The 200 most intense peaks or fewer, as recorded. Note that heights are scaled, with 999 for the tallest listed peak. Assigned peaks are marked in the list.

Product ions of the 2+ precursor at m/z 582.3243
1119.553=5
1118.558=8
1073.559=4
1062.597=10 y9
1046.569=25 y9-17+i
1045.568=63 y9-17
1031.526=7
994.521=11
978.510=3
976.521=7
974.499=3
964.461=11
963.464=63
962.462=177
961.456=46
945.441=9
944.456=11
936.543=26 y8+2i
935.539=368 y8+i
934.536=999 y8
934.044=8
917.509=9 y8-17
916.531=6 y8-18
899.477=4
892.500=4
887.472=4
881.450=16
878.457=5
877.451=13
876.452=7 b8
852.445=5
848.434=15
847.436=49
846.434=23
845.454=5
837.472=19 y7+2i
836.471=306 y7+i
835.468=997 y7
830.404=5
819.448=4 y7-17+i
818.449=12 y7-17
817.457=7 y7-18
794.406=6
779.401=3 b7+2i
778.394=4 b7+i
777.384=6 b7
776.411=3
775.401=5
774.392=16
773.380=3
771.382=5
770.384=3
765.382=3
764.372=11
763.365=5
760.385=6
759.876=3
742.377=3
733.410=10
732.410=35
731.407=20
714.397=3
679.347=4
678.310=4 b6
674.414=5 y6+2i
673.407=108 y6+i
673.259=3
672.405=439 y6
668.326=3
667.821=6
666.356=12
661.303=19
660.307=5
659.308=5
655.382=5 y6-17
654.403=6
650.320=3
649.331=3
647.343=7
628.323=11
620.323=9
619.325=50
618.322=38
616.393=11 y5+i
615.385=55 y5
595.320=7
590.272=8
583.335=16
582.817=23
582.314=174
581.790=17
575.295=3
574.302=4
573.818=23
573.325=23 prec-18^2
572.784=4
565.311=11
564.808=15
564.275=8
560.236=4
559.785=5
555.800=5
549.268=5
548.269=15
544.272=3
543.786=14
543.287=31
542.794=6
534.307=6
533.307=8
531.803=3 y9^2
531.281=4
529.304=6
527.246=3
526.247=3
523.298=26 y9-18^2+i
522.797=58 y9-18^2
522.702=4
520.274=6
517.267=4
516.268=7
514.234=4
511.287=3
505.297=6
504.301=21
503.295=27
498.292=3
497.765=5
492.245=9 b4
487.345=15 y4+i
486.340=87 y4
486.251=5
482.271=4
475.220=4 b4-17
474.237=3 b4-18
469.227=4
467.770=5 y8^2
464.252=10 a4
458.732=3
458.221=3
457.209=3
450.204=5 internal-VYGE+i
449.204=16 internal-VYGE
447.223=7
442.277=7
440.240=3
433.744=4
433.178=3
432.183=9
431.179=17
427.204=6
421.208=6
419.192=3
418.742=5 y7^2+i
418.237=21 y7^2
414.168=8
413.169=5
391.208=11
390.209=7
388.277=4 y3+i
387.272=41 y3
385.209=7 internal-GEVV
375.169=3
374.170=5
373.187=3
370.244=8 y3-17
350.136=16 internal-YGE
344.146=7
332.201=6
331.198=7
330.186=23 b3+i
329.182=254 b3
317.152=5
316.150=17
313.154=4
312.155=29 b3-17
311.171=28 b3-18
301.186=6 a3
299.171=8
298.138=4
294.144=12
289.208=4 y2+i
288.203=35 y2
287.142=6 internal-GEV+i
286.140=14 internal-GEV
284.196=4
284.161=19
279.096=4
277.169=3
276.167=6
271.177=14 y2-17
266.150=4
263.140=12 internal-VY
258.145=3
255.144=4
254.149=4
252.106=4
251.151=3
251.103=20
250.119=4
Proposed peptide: TQVYGEVVLR, 99%
Modifications: none
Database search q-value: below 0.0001
Protein: exoribonuclease II (MXAN_0024, Q1DGB6)
Protein's organism: Myxococcus xanthus
Observed mass: 1162.634 Da
Likely co-fragmented peptide: SLDDLDLNTR/2 at m/z 581.29, with y2 276.167, b3 316.150, y3 390.209, b4 431.179, y4 503.295, y5 618.322, y6 731.407, y7 846.434, y8 961.456

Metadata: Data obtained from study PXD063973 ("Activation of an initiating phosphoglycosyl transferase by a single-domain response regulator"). Species of origin: Myxococcus xanthus DK 1622. Recorded for this sample: strain: DK1622 background; material: cells. The peptides come from proteins digested with trypsin. Fragment spectra were generated by HCD and measured on Orbitrap Exploris 480.